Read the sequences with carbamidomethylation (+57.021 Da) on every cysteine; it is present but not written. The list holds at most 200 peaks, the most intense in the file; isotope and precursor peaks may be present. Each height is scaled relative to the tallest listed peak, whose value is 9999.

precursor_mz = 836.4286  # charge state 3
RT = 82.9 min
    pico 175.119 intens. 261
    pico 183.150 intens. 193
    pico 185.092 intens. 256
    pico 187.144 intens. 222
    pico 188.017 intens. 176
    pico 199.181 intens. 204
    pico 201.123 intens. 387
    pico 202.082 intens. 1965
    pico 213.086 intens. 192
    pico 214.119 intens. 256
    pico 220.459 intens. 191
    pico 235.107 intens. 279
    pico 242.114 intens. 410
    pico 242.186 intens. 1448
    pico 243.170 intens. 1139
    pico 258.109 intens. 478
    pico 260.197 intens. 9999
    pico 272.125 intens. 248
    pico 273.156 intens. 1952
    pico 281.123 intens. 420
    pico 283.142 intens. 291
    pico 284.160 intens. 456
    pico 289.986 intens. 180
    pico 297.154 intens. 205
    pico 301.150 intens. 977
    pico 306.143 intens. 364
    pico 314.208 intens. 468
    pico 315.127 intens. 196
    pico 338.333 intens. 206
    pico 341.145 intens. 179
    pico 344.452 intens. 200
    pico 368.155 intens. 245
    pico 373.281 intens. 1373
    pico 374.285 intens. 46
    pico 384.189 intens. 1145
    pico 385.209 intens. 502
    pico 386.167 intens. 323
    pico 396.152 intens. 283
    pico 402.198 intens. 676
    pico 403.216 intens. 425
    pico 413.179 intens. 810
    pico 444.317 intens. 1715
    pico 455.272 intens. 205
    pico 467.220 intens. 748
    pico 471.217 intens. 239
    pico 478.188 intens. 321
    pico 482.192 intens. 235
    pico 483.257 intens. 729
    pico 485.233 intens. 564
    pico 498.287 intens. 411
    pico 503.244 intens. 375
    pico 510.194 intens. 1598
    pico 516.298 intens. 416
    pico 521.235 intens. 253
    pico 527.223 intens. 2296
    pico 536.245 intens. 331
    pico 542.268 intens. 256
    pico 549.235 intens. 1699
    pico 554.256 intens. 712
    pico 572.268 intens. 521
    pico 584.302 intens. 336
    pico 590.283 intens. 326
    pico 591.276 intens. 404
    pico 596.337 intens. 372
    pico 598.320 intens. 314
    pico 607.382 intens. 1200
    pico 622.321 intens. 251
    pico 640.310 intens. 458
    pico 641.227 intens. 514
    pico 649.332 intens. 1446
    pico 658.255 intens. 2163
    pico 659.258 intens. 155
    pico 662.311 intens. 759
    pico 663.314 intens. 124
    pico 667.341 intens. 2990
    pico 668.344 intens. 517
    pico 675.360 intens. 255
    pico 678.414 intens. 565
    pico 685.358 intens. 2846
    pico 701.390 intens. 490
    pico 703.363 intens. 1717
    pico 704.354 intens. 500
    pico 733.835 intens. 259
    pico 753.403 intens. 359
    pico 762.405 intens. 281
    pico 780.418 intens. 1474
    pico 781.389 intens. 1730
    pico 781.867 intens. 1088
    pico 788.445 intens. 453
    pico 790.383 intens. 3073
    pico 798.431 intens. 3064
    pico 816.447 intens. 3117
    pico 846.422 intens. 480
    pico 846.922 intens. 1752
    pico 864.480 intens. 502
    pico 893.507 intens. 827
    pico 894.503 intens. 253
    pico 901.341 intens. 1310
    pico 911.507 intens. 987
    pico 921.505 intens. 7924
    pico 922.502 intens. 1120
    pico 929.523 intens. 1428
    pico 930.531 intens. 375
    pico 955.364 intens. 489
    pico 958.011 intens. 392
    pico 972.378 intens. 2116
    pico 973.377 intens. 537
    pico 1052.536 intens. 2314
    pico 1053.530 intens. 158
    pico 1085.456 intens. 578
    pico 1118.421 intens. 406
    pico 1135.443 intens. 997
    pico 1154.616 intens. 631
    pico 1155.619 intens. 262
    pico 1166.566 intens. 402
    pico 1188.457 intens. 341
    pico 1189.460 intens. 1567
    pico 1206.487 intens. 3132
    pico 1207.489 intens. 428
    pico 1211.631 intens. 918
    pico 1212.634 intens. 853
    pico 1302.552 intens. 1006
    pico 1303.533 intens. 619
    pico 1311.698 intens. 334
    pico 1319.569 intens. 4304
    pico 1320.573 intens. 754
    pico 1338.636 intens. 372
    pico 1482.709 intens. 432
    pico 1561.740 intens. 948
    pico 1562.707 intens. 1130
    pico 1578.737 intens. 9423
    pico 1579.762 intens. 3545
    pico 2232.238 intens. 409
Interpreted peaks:
  260.197 y2
  373.281 y3
  187.144 y3^2+
  444.317 y4
  607.382 y5
  678.414 y6
  864.480 y8
  921.505 y9
  1052.536 y10
  1578.737 y16
  846.422 y17^2+
  202.082 b3
  301.150 b4
  402.198 b5
  503.244 b6
  590.283 b7
  703.363 b8
  816.447 b9
  929.523 b10
  242.186 y2-H2O
  243.170 y2-NH3
  1561.740 y16-NH3
  283.142 b4-H2O
  384.189 b5-H2O
  485.233 b6-H2O
  572.268 b7-H2O
  685.358 b8-H2O
  798.431 b9-H2O
  911.507 b10-H2O
  273.156 a4
  788.445 a9
  201.123 int VT
  214.119 int GGV
  235.107 int AY
  242.114 int PGS
  258.109 int GEA
  306.143 int AYA
  314.208 int SLI
  315.127 int GGEA
  403.216 int TTSL
  413.179 int PGSGN
  527.223 int PGSGNN
  374.285 y3 M+1
  922.502 y9 M+1
  930.531 b10 M+1
  1053.530 y10 M+1
Peptide call: SGGVTTSLILPGSGNNMGGEAYAIKL 0.99
Modifications: none; Formula: C108H179N29O37S; Precursor mass error: -3.9 ppm; Share of listed intensity explained: 52%; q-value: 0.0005; Protein: Amidohydrolase-related domain-containing protein (SMACR_09539, A0A8S9A0V4); Residues: 228-253; Organism: Sordaria macrospora; Neutral mass: 2506.264 Da

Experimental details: Taxonomy: Sordaria macrospora. The sample: strain: R19027 (wild type); genotype: wild type; genome: PRJNA391581; material: mycelium; time: 7 days; medium: BMM liquid medium; method: trypsin digestion, pH 8. The digest was prepared with trypsin.